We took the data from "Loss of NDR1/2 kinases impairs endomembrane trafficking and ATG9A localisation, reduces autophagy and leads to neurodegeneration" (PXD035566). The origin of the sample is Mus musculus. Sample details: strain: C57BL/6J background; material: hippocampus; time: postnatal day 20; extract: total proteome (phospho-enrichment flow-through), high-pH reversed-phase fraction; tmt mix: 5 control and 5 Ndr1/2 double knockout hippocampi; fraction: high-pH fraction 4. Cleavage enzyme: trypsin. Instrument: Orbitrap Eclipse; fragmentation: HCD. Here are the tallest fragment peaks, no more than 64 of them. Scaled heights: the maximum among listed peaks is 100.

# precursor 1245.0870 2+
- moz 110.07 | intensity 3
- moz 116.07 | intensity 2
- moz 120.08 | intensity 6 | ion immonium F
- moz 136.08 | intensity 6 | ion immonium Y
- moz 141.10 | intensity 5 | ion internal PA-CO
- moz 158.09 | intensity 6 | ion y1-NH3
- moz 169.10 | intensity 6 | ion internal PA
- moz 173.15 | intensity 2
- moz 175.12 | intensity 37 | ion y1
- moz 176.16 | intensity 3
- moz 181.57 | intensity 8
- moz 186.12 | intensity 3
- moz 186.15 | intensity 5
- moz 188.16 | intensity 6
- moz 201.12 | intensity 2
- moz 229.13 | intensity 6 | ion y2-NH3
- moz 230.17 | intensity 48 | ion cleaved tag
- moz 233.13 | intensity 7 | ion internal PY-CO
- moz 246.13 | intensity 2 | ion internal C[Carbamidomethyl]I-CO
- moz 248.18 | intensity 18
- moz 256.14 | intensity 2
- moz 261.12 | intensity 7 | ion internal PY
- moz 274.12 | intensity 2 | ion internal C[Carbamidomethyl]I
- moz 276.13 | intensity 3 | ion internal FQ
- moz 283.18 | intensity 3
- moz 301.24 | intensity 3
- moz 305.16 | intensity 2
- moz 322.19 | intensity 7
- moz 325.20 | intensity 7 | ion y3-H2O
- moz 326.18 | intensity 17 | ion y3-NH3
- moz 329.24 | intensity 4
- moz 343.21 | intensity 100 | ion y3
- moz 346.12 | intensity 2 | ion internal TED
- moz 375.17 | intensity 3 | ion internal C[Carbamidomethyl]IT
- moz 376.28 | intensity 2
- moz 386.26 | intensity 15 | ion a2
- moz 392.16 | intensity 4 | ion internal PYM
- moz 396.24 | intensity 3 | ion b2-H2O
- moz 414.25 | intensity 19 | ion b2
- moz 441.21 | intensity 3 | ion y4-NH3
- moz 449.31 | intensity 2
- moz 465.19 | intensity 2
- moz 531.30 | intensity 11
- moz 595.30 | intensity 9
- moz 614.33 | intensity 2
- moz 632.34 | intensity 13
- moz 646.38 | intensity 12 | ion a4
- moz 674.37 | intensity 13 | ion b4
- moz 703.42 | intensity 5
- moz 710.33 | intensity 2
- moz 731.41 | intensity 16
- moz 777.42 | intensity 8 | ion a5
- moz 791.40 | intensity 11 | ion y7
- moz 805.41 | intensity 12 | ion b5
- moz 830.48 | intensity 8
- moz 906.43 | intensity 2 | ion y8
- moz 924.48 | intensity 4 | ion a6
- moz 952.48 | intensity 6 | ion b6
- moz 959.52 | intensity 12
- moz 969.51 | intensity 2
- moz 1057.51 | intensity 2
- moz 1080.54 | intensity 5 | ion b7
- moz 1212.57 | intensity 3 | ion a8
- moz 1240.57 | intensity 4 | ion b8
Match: [TMT6plex]-PSPYMFQC[Carbamidomethyl]ITEDFSVDPAR
Estimated probability: 0.99
Also possible: none found
PTMs: a TMT 6/10/11-plex tag on the N-terminus and carbamidomethylation on C8
Monoisotopic mass: 2488.1606 Da
Error: -0.5 ppm
Backbone bonds with an ion: 10 of 18
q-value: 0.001
Residues the ladder does not order: P1-S2, P3-Y4, I9-E11, F13-D16, P17-A18